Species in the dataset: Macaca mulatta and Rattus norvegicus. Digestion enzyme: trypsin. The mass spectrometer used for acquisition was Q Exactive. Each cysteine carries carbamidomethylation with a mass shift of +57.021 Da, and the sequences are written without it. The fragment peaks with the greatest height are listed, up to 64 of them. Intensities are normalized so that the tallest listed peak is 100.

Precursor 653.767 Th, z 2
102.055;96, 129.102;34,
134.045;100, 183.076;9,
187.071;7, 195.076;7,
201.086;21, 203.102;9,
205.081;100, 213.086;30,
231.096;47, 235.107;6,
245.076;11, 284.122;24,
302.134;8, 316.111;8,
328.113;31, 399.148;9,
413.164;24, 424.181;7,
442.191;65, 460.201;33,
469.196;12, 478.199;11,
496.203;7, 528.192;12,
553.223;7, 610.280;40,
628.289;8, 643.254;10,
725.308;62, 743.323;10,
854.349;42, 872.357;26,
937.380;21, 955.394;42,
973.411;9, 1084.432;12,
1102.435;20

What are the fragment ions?
- y1, 134.045
- y2, 205.081
- a1, 102.055
- b4-H2O, 442.191
- b7-H2O, 725.308
- internal ET, 231.096
- b8-H2O, 854.349
- b9-H2O, 955.394
- b6-H2O, 610.280
- b4, 460.201
- internal DP, 213.086
- b8, 872.357
- internal PADE, 413.164
- internal DPA, 284.122
- internal EA, 201.086
- b10, 1102.435
- b10-H2O, 1084.432
- internal DE, 245.076
- b9-H2O++, 478.199
- b7, 743.323
- internal PADETE, 643.254
- b9, 973.411
- internal ET-CO, 203.102
- internal EA-H2O, 183.076
- internal DPAD, 399.148
- internal TEA, 302.134
- y3-H2O, 316.111
- b6, 628.289
- y2-H2O, 187.071

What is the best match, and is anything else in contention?
  ESKDPADETEAD: 99%

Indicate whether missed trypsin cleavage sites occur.
1: after K3.